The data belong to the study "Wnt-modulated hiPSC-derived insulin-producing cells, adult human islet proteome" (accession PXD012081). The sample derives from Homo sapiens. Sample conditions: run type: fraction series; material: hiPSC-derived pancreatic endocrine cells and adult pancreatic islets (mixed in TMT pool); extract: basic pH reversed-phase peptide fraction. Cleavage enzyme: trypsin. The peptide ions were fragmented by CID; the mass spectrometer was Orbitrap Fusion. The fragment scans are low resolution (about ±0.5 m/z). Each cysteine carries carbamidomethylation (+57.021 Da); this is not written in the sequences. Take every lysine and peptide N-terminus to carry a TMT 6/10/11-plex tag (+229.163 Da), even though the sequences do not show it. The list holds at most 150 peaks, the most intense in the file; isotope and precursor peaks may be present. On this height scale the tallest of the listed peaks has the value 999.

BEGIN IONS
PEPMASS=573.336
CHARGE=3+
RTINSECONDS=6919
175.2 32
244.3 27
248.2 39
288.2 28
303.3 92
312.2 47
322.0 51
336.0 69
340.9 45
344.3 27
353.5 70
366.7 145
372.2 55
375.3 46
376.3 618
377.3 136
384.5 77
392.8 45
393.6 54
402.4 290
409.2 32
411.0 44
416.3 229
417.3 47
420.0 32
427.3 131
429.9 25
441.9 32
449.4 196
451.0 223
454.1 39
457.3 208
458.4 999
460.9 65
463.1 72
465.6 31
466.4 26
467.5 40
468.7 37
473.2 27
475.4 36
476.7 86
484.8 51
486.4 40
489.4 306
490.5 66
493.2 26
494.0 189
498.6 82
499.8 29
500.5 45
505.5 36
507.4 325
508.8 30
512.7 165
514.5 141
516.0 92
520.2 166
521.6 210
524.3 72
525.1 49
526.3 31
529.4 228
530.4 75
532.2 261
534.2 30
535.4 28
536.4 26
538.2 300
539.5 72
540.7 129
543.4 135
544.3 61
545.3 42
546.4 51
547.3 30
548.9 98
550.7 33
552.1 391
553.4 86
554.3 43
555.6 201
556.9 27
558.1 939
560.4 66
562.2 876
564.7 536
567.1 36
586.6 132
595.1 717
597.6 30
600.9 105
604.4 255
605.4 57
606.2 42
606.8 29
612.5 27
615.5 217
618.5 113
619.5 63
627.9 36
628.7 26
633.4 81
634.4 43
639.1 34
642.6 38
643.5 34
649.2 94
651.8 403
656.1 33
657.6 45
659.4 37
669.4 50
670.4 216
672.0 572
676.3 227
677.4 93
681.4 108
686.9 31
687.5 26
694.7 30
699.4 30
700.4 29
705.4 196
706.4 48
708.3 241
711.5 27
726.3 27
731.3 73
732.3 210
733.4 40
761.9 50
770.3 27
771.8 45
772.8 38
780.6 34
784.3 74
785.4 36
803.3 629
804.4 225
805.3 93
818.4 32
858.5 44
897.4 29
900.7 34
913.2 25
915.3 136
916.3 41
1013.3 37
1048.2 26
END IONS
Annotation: y1 at 376.3; y1 M+1 at 377.3; b6^2 at 402.4; b7^2 at 451.0; y6^2 at 458.4; y2 at 489.4; y2 M+1 at 490.5; y7^2 at 494.0; b8^2 at 507.4; y8^2 at 543.4; b9-18^2 at 548.9; b9^2 at 558.1; y3 at 604.4; y3 M+1 at 605.4; b10^2 or b4-18 at 615.5; b4 at 633.4; b4 M+1 at 634.4; b11^2 at 672.0; y4 at 705.4; y4 M+1 at 706.4; b5 at 732.3; b5 M+1 at 733.4; b6 at 803.3; b6 M+1 at 804.4
Peptide: CGSVVAPITDLK (prob. 0.99)
PTMs: only the fixed ones
Formula: C70[13C]8H134N16[15N]2O22S
Theoretical neutral mass: 1716.9850 Da
Taxon: Homo sapiens
Residues whose order the peaks leave open: C1-V4